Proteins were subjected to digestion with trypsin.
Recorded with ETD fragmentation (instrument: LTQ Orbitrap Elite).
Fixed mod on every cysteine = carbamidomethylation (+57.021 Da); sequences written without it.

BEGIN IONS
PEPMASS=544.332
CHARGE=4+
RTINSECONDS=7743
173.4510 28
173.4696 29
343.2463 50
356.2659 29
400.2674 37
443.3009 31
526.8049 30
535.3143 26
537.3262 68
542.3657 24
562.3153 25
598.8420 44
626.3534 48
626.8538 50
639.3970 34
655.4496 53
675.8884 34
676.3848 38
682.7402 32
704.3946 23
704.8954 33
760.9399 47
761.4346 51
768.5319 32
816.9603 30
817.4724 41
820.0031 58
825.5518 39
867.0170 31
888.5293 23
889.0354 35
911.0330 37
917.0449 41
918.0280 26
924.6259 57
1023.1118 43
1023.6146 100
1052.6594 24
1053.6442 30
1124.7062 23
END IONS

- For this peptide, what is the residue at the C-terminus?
  K, that is, lysine.

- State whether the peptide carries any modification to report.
  No reportable modification.

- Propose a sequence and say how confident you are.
  LKPSVIIGVAGAGPLFTHGVIK
P(correct): 99%

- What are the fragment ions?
  343.2463: z3, 356.2659: c3, 400.2674: z4, 443.3009: c4, 526.8049: z10^2, 537.3262: z5, 542.3657: c5, 562.3153: z11^2, 626.3534: z13^2, 626.8538: z13^2+i, 639.3970: c14^2, 655.4496: c6, 675.8884: z14^2, 676.3848: z14^2+i, 704.3946: z15^2, 704.8954: z15^2+i, 760.9399: z16^2, 761.4346: z16^2+i, 768.5319: c7, 817.4724: z17^2, 820.0031: c17^2, 825.5518: c8, 867.0170: z18^2, 888.5293: c18^2, 889.0354: c18^2+i, 917.0449: c19^2, 924.6259: c9, 1023.1118: c21^2, 1023.6146: c21^2+i

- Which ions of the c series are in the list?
  c3, c4, c5, c6, c7, c8, c9, c14, c17, c18, c19 and c21.

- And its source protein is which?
  NAD-dependent malic enzyme, mitochondrial (Me2, Q99KE1), residues 384 to 405.

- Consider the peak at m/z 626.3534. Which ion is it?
  The identity of the m/z 626.3534 peak is z13^2: the last 13 residues (AGAGPLFTHGVIK), charge 2+.